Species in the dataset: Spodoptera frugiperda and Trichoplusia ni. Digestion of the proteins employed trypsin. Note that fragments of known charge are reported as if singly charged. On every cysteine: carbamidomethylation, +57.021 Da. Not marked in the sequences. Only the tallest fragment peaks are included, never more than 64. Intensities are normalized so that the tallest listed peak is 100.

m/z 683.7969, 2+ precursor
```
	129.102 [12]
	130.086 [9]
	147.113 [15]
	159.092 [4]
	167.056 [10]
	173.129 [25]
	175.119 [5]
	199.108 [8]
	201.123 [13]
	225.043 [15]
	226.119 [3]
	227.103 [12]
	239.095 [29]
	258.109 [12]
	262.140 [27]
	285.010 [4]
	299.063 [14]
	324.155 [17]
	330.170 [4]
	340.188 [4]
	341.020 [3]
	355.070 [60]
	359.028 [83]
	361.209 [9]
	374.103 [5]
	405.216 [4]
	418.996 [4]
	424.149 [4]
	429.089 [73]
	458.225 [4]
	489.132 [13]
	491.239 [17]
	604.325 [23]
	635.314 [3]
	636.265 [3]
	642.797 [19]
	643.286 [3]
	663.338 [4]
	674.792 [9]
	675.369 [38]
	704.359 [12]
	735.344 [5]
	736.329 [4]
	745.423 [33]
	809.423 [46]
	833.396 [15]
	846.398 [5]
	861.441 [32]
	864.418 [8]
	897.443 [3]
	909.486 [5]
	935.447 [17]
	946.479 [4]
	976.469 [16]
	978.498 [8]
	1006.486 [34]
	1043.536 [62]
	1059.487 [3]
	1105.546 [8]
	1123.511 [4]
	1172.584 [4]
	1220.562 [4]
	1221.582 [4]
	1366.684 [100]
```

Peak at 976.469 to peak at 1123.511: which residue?
Spacing 147.042 -> methionine (M) with oxidation, residue mass 147.035.

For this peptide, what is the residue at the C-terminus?
Arginine (R).

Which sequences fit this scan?
QDM(ox)DWALNAMR
P(correct): 99%

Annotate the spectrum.
159.09 -> immonium W, 175.12 -> y1, 374.10 -> b3-NH3, 489.13 -> b4-NH3, 491.24 -> y4, 604.33 -> y5, 674.79 -> prec-H2O(2+), 861.44 -> y7, 976.47 -> y8, 1123.51 -> y9

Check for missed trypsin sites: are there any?
Missed sites: 0.

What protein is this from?
Heterogeneous nuclear ribonucleoprotein H2 (LOC113493364, A0A7E5VFN9, Trichoplusia ni), residues 89 to 99.

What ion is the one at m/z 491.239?
The ion y4 gives the peak at m/z 491.239; it corresponds to the last 4 residues (NAMR), charge 1+.

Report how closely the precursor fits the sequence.
With a calculated m/z of 683.7976, the error comes to -1.0 ppm.